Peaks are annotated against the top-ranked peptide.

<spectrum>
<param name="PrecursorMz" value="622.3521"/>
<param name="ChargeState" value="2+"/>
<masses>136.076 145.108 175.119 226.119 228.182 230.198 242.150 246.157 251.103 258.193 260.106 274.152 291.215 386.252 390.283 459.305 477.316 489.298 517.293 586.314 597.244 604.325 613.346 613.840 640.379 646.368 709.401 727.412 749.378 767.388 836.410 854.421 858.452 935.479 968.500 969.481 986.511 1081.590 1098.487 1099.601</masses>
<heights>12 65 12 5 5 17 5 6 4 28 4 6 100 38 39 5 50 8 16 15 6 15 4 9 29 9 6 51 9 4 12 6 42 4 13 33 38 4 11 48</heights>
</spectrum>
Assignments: y1 +K(+144.10) = 291.215, y2 +V = 390.283, y3 +S = 477.316, y4 +Y = 640.379, y5 +S = 727.412, y6 +M = 858.452, y7 +Q = 986.511, b1 +(+144.10)-I = 258.193, b2 +Q = 386.252, b3 +M = 517.293, b4 +S = 604.325, b5 +Y = 767.388, b6 +S = 854.421, y3-H2O = 459.305, y5-H2O = 709.401, y7-H2O = 968.500, y7-NH3 = 969.481, b4-H2O = 586.314, b5-H2O = 749.378, b6-H2O = 836.410, b7-H2O = 935.479, a1 = 230.198, a3 = 489.298, parent-H2O++ = 613.346, parent-NH3++ = 613.840, SY internal = 251.103, QM internal = 260.106, imm Y = 136.076, whole tag = 145.108
Matches: {"(+144.10)-IQMSYSVK(+144.10)": "very strong"}
Molecular formula: C50[13C]6H94N12[15N]2O15S
Theoretical neutral mass: 1242.6886 Da
Precursor error: +0.9 ppm
Share of listed intensity explained: 85%
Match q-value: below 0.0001
From protein: Transmembrane 9 superfamily member 3 (Tm9sf3, Q9ET30)
Observed mass: 1242.690 Da

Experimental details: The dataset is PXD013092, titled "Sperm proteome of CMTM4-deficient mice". Organism(s): Mus musculus. Recorded for this sample: material: sperm; itraq mix: Cmtm4 knockout and wild type. Enzymatic digestion was performed using trypsin. Data were collected on Q Exactive.